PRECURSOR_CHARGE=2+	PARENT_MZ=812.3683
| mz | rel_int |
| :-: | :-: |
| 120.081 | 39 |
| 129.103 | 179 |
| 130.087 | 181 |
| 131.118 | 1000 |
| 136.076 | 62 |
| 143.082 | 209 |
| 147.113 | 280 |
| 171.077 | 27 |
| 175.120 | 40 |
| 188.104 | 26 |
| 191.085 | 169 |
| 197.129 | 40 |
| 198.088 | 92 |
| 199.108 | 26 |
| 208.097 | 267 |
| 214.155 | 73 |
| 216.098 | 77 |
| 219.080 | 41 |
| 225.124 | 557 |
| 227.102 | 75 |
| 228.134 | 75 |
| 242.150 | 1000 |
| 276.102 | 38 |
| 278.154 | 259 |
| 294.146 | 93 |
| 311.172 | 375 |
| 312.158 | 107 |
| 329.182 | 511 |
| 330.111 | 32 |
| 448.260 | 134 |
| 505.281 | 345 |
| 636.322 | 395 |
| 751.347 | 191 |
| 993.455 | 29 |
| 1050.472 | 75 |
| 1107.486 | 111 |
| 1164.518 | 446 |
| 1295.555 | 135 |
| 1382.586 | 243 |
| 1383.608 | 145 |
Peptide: LQSMGGGNQDMGGLMK - 99%
Formula: C64H110N20O23S3
Monoisotopic mass: 1622.7215 Da
Precursor mass error: +0.3 ppm
Bonds covered: 12 of 15
Taxon: Sordaria macrospora
Precursor neutral mass: 1622.722 Da
Residues the ladder does not order: L1-Q2, N8-Q9, G13-L14
Peak annotations:
| m/z | ion |
|---|---|
| 129.103 | y1-18 |
| 130.087 | y1-17 |
| 147.113 | y1 |
| 188.104 | int. QS-28 |
| 191.085 | int. SM-28 |
| 198.088 | int. QS-18 |
| 214.155 | a2 |
| 216.098 | int. QS |
| 219.080 | int. SM |
| 225.124 | b2-17 |
| 228.134 | int. GGL |
| 242.150 | b2 |
| 276.102 | int. SMG |
| 278.154 | y2 |
| 311.172 | b3-18 |
| 312.158 | b3-17 |
| 329.182 | b3 |
| 448.260 | y4 |
| 505.281 | y5 |
| 636.322 | y6 |
| 751.347 | y7 |
| 993.455 | y9 |
| 1050.472 | y10 |
| 1107.486 | y11 |
| 1164.518 | y12 |
| 1295.555 | y13 |
| 1382.586 | y14 |

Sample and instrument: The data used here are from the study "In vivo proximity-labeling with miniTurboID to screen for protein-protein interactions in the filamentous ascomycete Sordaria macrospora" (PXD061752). Sample: Sordaria macrospora. Experimental condition: material: mycelium, biotin affinity-enriched proteins; medium: Biomalt maize medium. Digestion: trypsin. Instrument | Q Exactive HF. Where isotope peaks gave a fragment's charge, it was converted to its singly charged m/z.